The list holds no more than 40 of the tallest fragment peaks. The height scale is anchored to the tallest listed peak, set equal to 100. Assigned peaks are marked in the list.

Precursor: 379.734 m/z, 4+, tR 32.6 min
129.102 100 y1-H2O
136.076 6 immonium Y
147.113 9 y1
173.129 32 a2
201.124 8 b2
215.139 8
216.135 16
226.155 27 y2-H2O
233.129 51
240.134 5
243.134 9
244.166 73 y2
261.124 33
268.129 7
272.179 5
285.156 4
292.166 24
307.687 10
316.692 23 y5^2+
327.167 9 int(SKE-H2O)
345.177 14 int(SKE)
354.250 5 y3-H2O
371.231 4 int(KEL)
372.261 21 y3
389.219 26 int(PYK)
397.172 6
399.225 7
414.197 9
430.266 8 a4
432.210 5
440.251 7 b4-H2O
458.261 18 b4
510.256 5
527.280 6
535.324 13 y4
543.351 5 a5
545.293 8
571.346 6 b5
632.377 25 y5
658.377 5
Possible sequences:
1. ISKELISLPYKPK: confident
Modifications: none; Intensity explained: 67%; Cleavages seen: 8 of 12; Precursor neutral mass: 1514.907 Da; Order taken from the database: I1-S2, K3-E4, I6-L8

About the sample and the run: Sample details: run type: standard. The spectra were recorded with HCD fragmentation. Origin: chemical peptide synthesis.